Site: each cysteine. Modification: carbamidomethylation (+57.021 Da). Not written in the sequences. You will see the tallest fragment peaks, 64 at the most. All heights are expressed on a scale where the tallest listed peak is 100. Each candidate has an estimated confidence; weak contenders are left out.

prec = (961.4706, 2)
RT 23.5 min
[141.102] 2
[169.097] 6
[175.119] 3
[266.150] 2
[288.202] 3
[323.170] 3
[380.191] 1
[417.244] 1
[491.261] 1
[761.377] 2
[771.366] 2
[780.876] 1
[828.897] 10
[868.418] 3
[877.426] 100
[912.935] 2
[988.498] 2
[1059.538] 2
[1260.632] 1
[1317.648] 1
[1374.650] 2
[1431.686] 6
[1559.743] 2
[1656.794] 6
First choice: PAPPQGGGGGSAGGLSQEELR
Confidence: high, 99%
PTMs: none; Theoretical neutral mass: 1920.9290 Da; Intensity explained: 99%; Backbone bonds with an ion: 14 of 20; Protein match: Translation initiation factor IF-2 (infB, Q9AC25); Position in protein: 77-97; Organism: Caulobacter vibrioides; Measured neutral mass: 1920.927 Da; Residues whose order the peaks leave open: G9-S11, G13-L15, S16-E18
Marked peaks:
877.426 → y19++
828.897 → y18++
1656.794 → y18
169.097 → b2
1431.686 → y16
323.170 → int(PPQ)
288.202 → y2
868.418 → y19-H2O++
175.119 → y1
1374.650 → y15
141.102 → a2
988.498 → y9
912.935 → y20++
1059.538 → y10
761.377 → y6
1559.743 → y17
771.366 → y17-H2O++
266.150 → b3
1260.632 → y13
491.261 → b5
1317.648 → y14
417.244 → y3
380.191 → int(PPQG)

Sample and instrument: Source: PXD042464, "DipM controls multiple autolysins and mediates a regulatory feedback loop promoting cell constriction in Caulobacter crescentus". In terms of species, the sample is from Caulobacter vibrioides. Experimental condition: strain: NA1000 derivative; material: cells; extract: anti-FLAG co-immunoprecipitation after formaldehyde crosslinking. Proteins were cut into peptides with trypsin. Fragmentation by HCD; spectra measured on Q Exactive Plus.